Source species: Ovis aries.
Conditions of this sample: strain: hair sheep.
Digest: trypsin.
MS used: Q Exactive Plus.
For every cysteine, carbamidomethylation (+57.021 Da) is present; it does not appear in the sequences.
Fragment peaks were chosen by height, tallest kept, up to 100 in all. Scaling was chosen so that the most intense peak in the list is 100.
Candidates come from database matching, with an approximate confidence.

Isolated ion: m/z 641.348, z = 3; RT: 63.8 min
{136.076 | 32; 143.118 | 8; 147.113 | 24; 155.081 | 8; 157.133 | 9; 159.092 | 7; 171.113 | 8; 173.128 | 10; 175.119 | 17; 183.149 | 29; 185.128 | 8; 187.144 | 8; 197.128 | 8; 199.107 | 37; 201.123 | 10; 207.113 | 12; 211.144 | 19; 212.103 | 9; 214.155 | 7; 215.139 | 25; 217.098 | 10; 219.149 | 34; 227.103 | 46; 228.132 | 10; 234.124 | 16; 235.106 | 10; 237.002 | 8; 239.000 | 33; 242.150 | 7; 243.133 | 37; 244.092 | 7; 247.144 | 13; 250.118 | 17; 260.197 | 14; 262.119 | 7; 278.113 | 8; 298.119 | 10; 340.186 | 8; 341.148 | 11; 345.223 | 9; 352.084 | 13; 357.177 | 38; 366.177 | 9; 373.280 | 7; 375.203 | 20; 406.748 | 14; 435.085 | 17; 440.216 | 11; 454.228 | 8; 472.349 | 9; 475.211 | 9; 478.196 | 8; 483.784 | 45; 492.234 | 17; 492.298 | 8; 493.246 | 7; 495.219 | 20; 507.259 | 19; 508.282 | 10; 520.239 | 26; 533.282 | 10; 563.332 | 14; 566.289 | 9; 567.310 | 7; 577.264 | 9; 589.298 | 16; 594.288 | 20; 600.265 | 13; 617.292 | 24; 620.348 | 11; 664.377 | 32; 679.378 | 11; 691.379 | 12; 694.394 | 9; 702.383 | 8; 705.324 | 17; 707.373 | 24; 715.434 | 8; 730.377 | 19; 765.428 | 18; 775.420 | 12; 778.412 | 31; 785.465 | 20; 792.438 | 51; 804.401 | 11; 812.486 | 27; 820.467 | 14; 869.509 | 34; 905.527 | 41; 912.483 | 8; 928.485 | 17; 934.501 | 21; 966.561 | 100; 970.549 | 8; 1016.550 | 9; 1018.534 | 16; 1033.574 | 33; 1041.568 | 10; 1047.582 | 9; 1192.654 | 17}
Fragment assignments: y1+ +K 147.113, y2+ +L 260.197, y3+ +L 373.280, y3++ 187.144, y4+ +V 472.349, y6+ +NE 715.434, y7+ +P 812.486, y7++ 406.748, y8+ +G 869.509, y9+ +P 966.561, y9++ 483.784, y11+ +PE 1192.654, b2+ +LE 243.133, b3+ +N 357.177, b4+ +Y 520.239, b5+ +P 617.292, b6+ +I 730.377, b5-NH3+ 600.265, a2+ 215.139, a5+ 589.298, a6+ 702.383, internal-IPE 340.186, internal-PNE 341.148, internal-PGPN 366.177, internal-PNEV 440.216, internal-PGPNE 495.219, internal-PGPNEV 594.288, immonium Y 136.076
Candidates:
  LENYPIPEPGPNEVLLK [0.99]
Chemical formula: C89H140N20O27 | Matched intensity: 37% | Bonds covered: 13 of 16 | Measured neutral mass: 1921.022 Da | Order not shown by the fragments: L1-E2, P7-E8, N12-E13
Another precursor seems to contribute: FVQLQTAFGLR (2+), giving y1+ 175.119, b2+ 247.144, y3+ 345.223, b3+ 375.203, y5+ 563.332, y6+ 664.377, y7+ 792.438, y9+ 1033.574